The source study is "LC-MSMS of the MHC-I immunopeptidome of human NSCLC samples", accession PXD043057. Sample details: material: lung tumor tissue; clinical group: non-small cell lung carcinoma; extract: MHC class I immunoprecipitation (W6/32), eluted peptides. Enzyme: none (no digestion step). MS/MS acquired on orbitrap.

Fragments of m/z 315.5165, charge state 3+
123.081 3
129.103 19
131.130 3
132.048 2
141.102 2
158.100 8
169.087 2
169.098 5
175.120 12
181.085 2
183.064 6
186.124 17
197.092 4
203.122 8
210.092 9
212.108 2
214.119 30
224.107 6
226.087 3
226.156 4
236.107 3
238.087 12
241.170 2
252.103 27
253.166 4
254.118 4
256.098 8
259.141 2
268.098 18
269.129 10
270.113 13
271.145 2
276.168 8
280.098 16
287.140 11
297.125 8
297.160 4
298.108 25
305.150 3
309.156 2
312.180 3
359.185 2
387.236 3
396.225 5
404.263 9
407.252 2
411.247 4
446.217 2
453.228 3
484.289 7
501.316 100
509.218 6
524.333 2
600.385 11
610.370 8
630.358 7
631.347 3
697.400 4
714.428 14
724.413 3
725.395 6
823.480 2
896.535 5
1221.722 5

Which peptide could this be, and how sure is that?
  MVNVPKTR [0.99]

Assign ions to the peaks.
501.316 y_4; 714.428 y_6; 175.120 y_1; 600.385 y_5; 404.263 y_3; 203.122 a_2; 276.168 y_2; 484.289 y_4-NH3; 697.400 y_6-NH3; 387.236 y_3-NH3; 259.141 y_2-NH3; 407.252 y_7++